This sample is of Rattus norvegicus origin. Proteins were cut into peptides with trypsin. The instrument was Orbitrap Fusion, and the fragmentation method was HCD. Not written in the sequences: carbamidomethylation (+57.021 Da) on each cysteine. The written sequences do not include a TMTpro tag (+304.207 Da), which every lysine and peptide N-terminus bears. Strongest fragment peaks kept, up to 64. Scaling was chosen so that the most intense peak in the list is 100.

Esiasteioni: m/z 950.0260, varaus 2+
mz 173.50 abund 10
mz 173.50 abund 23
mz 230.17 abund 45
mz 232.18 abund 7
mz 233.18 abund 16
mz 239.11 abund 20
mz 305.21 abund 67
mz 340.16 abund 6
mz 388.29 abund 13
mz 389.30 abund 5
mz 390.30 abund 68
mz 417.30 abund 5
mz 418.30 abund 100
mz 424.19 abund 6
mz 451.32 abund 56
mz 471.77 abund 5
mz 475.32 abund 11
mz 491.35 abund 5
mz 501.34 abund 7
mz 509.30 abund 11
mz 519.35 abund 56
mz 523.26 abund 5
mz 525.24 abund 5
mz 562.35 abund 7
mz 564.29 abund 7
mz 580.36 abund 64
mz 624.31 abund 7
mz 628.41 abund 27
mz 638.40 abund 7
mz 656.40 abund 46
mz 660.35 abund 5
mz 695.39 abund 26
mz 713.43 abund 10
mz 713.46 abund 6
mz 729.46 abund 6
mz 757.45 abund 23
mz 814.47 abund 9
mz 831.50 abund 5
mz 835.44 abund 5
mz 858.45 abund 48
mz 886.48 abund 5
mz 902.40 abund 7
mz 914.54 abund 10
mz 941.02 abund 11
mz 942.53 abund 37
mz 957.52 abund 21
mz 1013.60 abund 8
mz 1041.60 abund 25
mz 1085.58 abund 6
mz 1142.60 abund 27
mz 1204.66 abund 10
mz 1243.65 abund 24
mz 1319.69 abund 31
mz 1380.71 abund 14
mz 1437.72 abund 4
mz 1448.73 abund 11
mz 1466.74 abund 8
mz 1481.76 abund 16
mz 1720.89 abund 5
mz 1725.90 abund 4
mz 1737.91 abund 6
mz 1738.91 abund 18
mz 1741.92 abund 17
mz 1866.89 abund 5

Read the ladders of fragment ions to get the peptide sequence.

The uncharged mass of the precursor at m/z 950.0260 (2+) is 1898.037 Da.

Beginning at water plus a proton (19.018), read the y ions from the C-terminus:
y1 451.32: +432.30 = K(+304.21)
y2 580.36: +129.04 = E
y3 695.39: +115.03 = D
y4 858.45: +163.06 = Y
y5 957.52: +99.07 = V
y6 1085.58: +128.06 = Q
y7 1142.60: +57.02 = G
y8 1243.65: +101.05 = T
y9 1380.71: +137.06 = H
y10 1481.76: +101.05 = T
MH+ - last y ion: 417.28 = L/I with the terminal +304.21

From a start of one proton (1.007), the b ions read from the N-terminal end:
b1 418.30: +417.29 = L/I with the terminal +304.21
b2 519.35: +101.05 = T
b3 656.40: +137.05 = H
b4 757.45: +101.05 = T
b5 814.47: +57.02 = G
b6 942.53: +128.06 = Q
b7 1041.60: +99.07 = V
b8 1204.66: +163.06 = Y
b9 1319.69: +115.03 = D
b10 1448.73: +129.04 = E
Remainder from the last b ion to MH+ minus water: 432.30 = K(+304.21)

For the matched peptide, ITHTGQVYDEK, the calculated mass is 1898.039 Da. The steps do not tell L from I, so the letters chosen there are not shown by the ladders.

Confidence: near certain, 99%
Assigned peaks:
418.30: b1
390.30: a1
305.21: whole tag
580.36: y2
451.32: y1
519.35: b2
858.45: y4
656.40: b3
942.53: b6
1319.69: b9
1142.60: y7
628.41: a3
695.39: y3
1041.60: b7
1243.65: y8
757.45: b4
957.52: y5
239.11: internal-TH
1481.76: y10
1380.71: y9
1448.73: b10
941.02: parent-H2O²⁺
1204.66: b8
914.54: a6
814.47: b5
1013.60: a7
562.35: y2-H2O
638.40: b3-H2O
501.34: b2-H2O
1085.58: y6
340.16: internal-THT
729.46: a4
424.19: internal-HTGQ
660.35: b9²⁺
471.77: b6²⁺
491.35: a2